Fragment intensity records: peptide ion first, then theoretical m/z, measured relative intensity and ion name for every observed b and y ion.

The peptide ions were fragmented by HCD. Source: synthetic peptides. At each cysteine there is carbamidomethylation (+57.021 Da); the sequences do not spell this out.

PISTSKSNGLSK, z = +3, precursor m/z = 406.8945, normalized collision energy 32
147.113=89.7 "y1",
211.144=44.2 "b2",
234.145=61.9 "y2",
298.176=14.1 "b3",
367.214=14.4 "y7++",
404.250=14.9 "y4",
410.730=23.5 "y8++",
461.254=35.7 "y9++",
504.770=100.0 "y10++",
518.293=18.2 "y5",
561.312=27.0 "y11++",
605.325=93.7 "y6",
733.420=27.2 "y7",
820.452=56.0 "y8",
921.500=15.5 "y9",
1008.532=13.7 "y10"

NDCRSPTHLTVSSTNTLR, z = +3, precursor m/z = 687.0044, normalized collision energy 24
175.119=29.0 "y1",
484.704=82.6 "b8++",
541.246=100.0 "b9++",
591.770=83.9 "b10++",
604.341=16.3 "y5",
641.304=41.3 "b11++",
665.360=19.2 "y12++",
691.373=26.7 "y6",
778.405=69.4 "y7",
831.341=12.7 "b7",
877.474=40.7 "y8",
942.947=15.2 "b17++",
968.400=17.2 "b8",
978.521=99.4 "y9",
1091.605=15.9 "y10"

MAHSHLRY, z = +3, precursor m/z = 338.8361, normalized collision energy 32
182.081=2.3 "y1",
294.666=7.3 "y4++",
338.182=39.2 "y2",
406.712=18.8 "y6++",
442.230=3.8 "y7++",
451.266=34.2 "y3",
588.325=33.3 "y4",
675.357=100.0 "y5"

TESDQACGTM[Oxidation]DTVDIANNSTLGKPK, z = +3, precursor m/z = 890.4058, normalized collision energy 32
147.113=7.7 "y1",
231.098=100.0 "b2",
244.166=90.6 "y2",
318.130=18.8 "b3",
429.282=32.5 "y4",
632.252=24.9 "b6",
730.446=19.0 "y7",
844.489=20.7 "y8",
939.467=24.1 "y18++",
958.532=36.9 "y9",
1019.483=33.2 "y19++",
1029.569=81.9 "y10",
1055.001=32.9 "y20++",
1142.653=28.9 "y11",
1257.680=78.1 "y12",
1572.823=16.0 "y15"

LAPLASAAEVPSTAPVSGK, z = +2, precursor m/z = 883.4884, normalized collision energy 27
147.113=15.1 "y1",
204.134=17.7 "y2",
282.181=32.4 "b3",
395.265=12.5 "b4",
466.302=13.3 "b5",
487.287=30.7 "y5",
695.409=10.9 "b8",
791.428=53.3 "y17++",
824.451=12.9 "b9",
843.457=100.0 "y9",
942.525=31.4 "y10",
1071.568=26.3 "y11",
1142.605=38.3 "y12",
1213.642=19.5 "y13",
1300.674=25.4 "y14",
1371.711=16.2 "y15"

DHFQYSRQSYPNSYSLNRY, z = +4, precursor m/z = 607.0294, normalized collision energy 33
182.081=12.5 "y1",
253.093=56.6 "b2",
326.674=2.8 "y5++",
338.182=3.3 "y2",
383.841=2.0 "b9+++",
400.162=17.5 "b3",
408.206=2.8 "y6++",
452.225=35.6 "y3",
467.712=2.7 "b7++",
528.220=6.7 "b4",
531.741=11.5 "b8++",
537.571=4.9 "b13+++",
565.309=33.0 "y4",
575.257=56.9 "b9++",
652.341=100.0 "y5",
656.789=24.0 "b10++",
691.283=2.2 "b5",
705.315=3.4 "b11++",
762.337=8.7 "b12++",
805.853=4.6 "b13++",
815.405=11.7 "y6",
902.437=6.6 "y7",
934.417=0.8 "b7",
1016.480=1.7 "y8",
1062.475=0.9 "b8",
1149.507=2.2 "b9",
1312.571=0.8 "b10"

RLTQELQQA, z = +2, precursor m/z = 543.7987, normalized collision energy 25
218.114=33.0 "y2",
270.192=3.4 "b2",
314.674=9.6 "b5++",
346.172=7.6 "y3",
371.216=20.8 "b6++",
435.246=19.5 "b7++",
459.256=2.0 "y4",
499.275=27.3 "b8++",
588.299=1.1 "y5",
628.341=55.6 "b5",
716.357=0.9 "y6",
741.425=77.1 "b6",
869.484=100.0 "b7",
997.543=1.1 "b8"

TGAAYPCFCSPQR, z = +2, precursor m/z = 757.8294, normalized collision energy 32
159.076=7.1 "b2",
175.119=2.1 "y1",
230.114=29.8 "b3",
301.151=21.1 "b4",
303.178=0.2 "y2",
400.230=4.0 "y3",
464.214=4.1 "b5",
477.700=1.4 "y7++",
487.262=4.2 "y4",
526.226=20.0 "y8++",
607.758=4.0 "y9++",
647.293=5.2 "y5",
794.361=7.9 "y6",
954.392=7.6 "y7",
1051.445=100.0 "y8",
1214.508=11.1 "y9",
1285.545=2.7 "y10",
1356.582=0.4 "y11"

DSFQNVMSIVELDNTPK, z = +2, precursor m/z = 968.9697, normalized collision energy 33
147.113=4.0 "y1",
203.066=7.5 "b2",
244.166=43.1 "y2",
345.213=15.3 "y3",
350.135=9.6 "b3",
459.256=31.3 "y4",
478.193=14.8 "b4",
574.283=26.7 "y5",
592.236=26.8 "b5",
687.367=31.7 "y6",
691.305=50.6 "b6",
816.410=38.2 "y7",
822.345=4.9 "b7",
909.377=1.3 "b8",
915.478=61.1 "y8",
1028.562=25.1 "y9",
1115.594=66.9 "y10",
1246.635=100.0 "y11",
1345.703=21.6 "y12",
1459.746=23.5 "y13",
1587.805=1.0 "y14"

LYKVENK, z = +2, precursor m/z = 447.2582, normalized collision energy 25
147.113=21.3 "y1",
261.156=17.8 "y2",
277.155=20.6 "b2",
309.184=25.9 "y5++",
390.198=6.3 "y3",
390.716=32.8 "y6++",
489.267=39.9 "y4",
504.318=4.7 "b4",
617.362=100.0 "y5",
633.361=6.6 "b5",
780.425=43.5 "y6"

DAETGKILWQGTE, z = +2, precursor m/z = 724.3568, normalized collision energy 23
148.060=29.2 "y1",
187.071=20.5 "b2",
249.108=23.8 "y2",
306.130=30.1 "y3",
316.114=23.3 "b3",
417.162=17.8 "b4",
434.188=37.0 "y4",
474.183=3.8 "b5",
507.766=3.9 "b9++",
516.280=1.3 "y9++",
566.803=2.5 "y10++",
571.796=7.2 "b10++",
600.306=11.4 "b11++",
620.267=42.1 "y5",
631.325=4.3 "y11++",
650.830=14.0 "b12++",
715.362=100.0 "b7",
733.352=8.3 "y6",
828.446=61.5 "b8",
846.436=5.0 "y7",
974.531=4.1 "y8",
1014.525=35.5 "b9",
1031.552=18.4 "y9",
1132.600=18.4 "y10",
1142.584=29.1 "b10",
1199.605=9.0 "b11",
1261.642=3.0 "y11",
1300.653=2.1 "b12"

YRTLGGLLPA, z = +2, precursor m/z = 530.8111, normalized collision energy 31
187.108=100.0 "y2",
300.192=2.8 "y3",
320.172=0.4 "b2",
381.219=0.7 "b7++",
421.219=0.4 "b3",
591.325=0.4 "b5",
648.346=3.9 "b6",
761.430=28.4 "b7",
874.515=72.7 "b8"